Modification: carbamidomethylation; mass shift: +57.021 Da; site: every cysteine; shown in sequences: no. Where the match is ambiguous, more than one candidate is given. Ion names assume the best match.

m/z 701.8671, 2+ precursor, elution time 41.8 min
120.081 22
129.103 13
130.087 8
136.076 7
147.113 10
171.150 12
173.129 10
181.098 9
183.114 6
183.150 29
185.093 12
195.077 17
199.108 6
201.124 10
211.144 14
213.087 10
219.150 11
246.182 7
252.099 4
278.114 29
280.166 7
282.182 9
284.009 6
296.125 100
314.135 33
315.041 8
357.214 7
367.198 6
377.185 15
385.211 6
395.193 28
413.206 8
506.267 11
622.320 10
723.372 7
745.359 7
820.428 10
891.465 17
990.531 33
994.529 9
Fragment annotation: 147.113 = y1 +K, 246.182 = y2 +V, 506.267 = y4 +ME, 367.198 = y6²⁺ +NI, 820.428 = y7 +S, 891.465 = y8 +A, 990.531 = y9 +V, 213.087 = b2 +DP, 314.135 = b3 +T, 413.206 = b4 +V, 129.103 = y1-H2O, 130.087 = y1-NH3, 357.214 = y3-H2O, 195.077 = b2-H2O, 296.125 = b3-H2O, 395.193 = b4-H2O, 185.093 = a2, 385.211 = a4, 173.129 = internal TV-CO, 181.098 = internal PT-H2O, 183.114 = internal TV-H2O, 199.108 = internal PT, 201.124 = internal TV
Proposed peptide: DPTVVASNIMEVK [0.99]
Chemical formula: C60H103N15O21S
Theoretical neutral mass: 1401.7174 Da
Error: +1.6 ppm
Intensity explained: 65%
Bond coverage: 9 of 12
Protein: 6-phosphofructo-2-kinase/fructose-2,6-bisphosphatase 3 (PFKFB3, Q16875)
Protein positions: 157-169
Observed mass: 1401.720 Da
Order not shown by the fragments: D1-P2, N8-I9, M10-E11

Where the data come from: Sample: Homo sapiens. Fragmentation by HCD.